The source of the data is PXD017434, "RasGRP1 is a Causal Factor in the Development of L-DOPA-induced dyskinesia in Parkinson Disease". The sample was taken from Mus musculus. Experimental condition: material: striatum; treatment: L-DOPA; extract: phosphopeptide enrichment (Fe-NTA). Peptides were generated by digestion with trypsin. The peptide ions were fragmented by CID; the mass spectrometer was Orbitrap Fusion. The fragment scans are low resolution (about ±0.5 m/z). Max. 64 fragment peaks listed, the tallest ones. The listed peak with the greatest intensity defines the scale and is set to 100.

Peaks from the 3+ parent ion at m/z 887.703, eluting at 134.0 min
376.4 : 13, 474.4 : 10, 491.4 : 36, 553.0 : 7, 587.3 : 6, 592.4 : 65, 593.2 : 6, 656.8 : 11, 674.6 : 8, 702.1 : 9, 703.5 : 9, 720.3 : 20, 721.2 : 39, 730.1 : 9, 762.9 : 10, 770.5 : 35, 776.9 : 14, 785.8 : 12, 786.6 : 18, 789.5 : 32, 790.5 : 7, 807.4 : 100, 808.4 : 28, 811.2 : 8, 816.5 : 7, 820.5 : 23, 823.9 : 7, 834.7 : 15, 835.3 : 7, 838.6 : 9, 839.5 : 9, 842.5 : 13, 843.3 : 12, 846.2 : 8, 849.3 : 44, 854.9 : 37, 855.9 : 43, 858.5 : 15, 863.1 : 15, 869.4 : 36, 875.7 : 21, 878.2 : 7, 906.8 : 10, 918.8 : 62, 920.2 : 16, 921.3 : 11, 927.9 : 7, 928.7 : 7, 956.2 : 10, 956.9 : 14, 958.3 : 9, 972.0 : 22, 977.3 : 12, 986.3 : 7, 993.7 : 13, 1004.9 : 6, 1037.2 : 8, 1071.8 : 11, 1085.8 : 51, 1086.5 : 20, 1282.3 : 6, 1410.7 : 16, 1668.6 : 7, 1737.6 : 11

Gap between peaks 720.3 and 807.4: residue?
A difference of 87.1 is observed; it matches serine (S), residue mass 87.0.

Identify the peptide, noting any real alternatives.
[TMT6plex]-MLAES[Phospho]DDS[Phospho]GDEESVSQTDK[TMT6plex] (0.99)

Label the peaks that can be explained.
376.4 is y1; 474.4 is b2; 491.4 is y2; 592.4 is y3; 593.2 is y3 isotope; 656.8 is b10-H3PO4 2+; 703.5 is y4-NH3 or y11-H2O 2+; 720.3 is y4; 721.2 is b11-H3PO4 2+; 770.5 is b11 2+; 785.8 is b12-H3PO4 2+; 789.5 is y5-H2O; 790.5 is y5-H2O isotope; 807.4 is y5; 808.4 is y5 isotope; 834.7 is b12 2+; 854.9 is prec-H3PO4 3+; 858.5 is b6-H3PO4; 869.4 is b13-H2O 2+; 878.2 is b13 2+; 918.8 is b14-H2O 2+; 927.9 is b14 2+; 956.2 is b6; 986.3 is b16-H3PO4 2+; 993.7 is y7; 1037.2 is b17-H3PO4 2+; 1085.8 is b17 2+; 1410.7 is b10; 1668.6 is b12; 1737.6 is b13-H2O

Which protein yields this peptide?
Oxysterol-binding protein 1 (Osbp, Q3B7Z2), residues 184 to 202.

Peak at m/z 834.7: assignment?
The ion b12 2+ gives the peak at m/z 834.7; it corresponds to the first 12 residues (MLAESDDSGDEE), charge 2+.

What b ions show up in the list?
b2, b6, b10, b11, b12, b13, b14 and b17.

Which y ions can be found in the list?
y1, y2, y3, y4, y5 and y7.